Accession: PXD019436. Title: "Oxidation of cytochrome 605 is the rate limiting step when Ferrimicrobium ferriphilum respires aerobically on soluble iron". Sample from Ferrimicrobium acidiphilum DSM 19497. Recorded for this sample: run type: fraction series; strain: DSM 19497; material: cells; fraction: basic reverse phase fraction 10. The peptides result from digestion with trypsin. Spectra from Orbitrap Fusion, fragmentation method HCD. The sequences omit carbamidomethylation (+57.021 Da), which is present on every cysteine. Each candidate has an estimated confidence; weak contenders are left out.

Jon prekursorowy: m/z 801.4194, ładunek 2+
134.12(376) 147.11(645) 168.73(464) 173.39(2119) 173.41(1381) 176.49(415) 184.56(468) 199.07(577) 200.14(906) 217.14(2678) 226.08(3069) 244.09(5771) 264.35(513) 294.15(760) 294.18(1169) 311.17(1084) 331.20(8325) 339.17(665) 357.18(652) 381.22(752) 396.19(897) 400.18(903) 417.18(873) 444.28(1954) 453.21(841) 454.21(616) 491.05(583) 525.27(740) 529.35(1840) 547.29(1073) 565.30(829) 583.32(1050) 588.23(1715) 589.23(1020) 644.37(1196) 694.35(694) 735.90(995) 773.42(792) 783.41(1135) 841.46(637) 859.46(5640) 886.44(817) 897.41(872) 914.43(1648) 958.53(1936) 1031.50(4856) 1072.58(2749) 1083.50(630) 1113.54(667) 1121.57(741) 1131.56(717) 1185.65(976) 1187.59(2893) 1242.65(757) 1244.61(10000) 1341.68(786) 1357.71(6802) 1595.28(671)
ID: MIN(deam)GLNVSQDGALLR, high, 98%
Chemical formula: C67H116N20O23S
Intensity explained: 35%
Bond coverage: 8 of 14
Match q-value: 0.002
Neutral mass: 1600.824 Da
Order taken from the database: N3-G4, S8-Q9, G11-R15
Assigned peaks: {"a2": 217.14, "int(DGA)": 244.09, "int(DGAL)": 357.18, "int(N(deam)GLN)": 400.18, "b4": 417.18, "y5": 529.35, "y6": 644.37, "y14(2+)": 735.90, "y8-H2O": 841.46, "y8": 859.46, "y9": 958.53, "y10": 1072.58, "y11": 1185.65, "y13": 1357.71}